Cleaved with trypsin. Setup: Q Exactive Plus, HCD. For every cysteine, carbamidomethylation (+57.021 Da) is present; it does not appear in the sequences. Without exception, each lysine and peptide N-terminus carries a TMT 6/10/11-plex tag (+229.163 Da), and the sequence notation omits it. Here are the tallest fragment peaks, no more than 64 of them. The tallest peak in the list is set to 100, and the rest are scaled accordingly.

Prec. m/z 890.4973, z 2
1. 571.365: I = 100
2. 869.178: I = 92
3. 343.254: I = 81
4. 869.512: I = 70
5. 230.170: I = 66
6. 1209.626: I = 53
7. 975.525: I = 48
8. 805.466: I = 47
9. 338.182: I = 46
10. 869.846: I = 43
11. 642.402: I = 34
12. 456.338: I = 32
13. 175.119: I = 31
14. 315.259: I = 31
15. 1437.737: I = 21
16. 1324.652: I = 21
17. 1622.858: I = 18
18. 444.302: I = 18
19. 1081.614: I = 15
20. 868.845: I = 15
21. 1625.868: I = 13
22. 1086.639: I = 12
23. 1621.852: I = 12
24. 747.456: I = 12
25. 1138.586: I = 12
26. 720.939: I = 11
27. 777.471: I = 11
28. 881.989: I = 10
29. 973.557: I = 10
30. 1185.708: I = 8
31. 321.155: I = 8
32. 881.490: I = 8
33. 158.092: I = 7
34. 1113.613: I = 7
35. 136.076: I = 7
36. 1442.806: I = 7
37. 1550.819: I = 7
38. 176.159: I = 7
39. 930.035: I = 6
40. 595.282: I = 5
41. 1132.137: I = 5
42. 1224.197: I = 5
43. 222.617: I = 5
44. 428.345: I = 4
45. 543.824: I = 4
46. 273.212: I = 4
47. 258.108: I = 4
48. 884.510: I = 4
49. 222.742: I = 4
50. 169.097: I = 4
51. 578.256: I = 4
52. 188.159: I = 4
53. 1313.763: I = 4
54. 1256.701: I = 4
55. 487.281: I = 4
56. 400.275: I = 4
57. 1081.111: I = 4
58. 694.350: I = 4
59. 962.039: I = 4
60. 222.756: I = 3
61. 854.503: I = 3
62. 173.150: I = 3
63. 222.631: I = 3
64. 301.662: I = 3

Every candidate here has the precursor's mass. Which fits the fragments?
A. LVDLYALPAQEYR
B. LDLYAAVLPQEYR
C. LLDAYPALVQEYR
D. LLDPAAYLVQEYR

The answer is C, LLDAYPALVQEYR. Per candidate, the matched b and y ions number 8 for A, 12 for B, 19 for C and 15 for D.

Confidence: 99%
Fragment matches: imm(Y) at 136.076, y1-NH3 at 158.092, int(PA) at 169.097, y1 at 175.119, tag ion at 230.170, int(QE) at 258.108, a1 at 315.259, y2-NH3 at 321.155, y2 at 338.182, b1 at 343.254, a2 at 428.345, b2 at 456.338, b3 at 571.365, y4-NH3 at 578.256, y4 at 595.282, b4 at 642.402, y5 at 694.350, a5 at 777.471, b5 at 805.466, prec-H2O++ at 881.490, prec-NH3++ at 881.989, b6-H2O at 884.510, b7 at 973.557, y8 at 975.525, b8 at 1086.639, y9 at 1138.586, b9 at 1185.708, y10 at 1209.626, b10 at 1313.763, y11 at 1324.652, y12 at 1437.737, b11 at 1442.806